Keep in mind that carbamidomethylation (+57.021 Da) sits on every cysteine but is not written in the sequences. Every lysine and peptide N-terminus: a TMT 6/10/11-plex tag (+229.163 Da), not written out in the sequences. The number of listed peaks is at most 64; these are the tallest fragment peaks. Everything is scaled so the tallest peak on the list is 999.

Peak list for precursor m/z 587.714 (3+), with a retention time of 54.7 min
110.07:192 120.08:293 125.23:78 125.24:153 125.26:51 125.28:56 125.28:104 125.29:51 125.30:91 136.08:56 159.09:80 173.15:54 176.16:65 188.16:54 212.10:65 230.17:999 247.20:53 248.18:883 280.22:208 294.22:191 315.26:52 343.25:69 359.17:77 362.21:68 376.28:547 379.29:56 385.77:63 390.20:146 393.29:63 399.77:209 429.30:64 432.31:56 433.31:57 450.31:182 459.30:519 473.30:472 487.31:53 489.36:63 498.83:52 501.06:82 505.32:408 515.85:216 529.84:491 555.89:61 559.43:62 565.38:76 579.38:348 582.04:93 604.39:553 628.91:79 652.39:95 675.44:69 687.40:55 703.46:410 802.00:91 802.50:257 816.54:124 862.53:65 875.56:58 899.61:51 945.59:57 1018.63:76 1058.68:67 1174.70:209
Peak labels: 376.28 (y1 +K); 505.32 (y2 +E); 604.39 (y3 +V); 703.46 (y4 +V); 816.54 (y5 +L); 1174.70 (y8 +PNF); 294.22 (b1²⁺ +K); 399.77 (b3²⁺ +PN); 945.59 (b4 +F); 473.30 (b4²⁺); 1058.68 (b5 +L); 529.84 (b5²⁺); 579.38 (b6²⁺ +V); 628.91 (b7²⁺ +V); 487.31 (y2-H2O); 559.43 (a1); 582.04 (p-NH3³⁺); 212.10 (internal-PN); 359.17 (internal-PNF); 120.08 (immonium F); 230.17 (intact tag)
Putative IDs: {"KPNFLVVEK": "almost certain"}
Mods: only the fixed ones; Intensity explained: 54%; Bonds covered: 7 of 8; Source protein: V-type proton ATPase subunit F (atp6v1f, A0A8C5CMA4); Position in protein: 33-41; Protein's organism: Gadus morhua; Residues the ladder does not order: P2-N3

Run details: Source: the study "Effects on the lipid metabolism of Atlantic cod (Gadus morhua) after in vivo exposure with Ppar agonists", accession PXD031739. In terms of species, the sample is from Gadus morhua. The sample: material: liver. Enzyme used for proteolysis: trypsin. MS2 spectra: HCD, acquired on Q Exactive.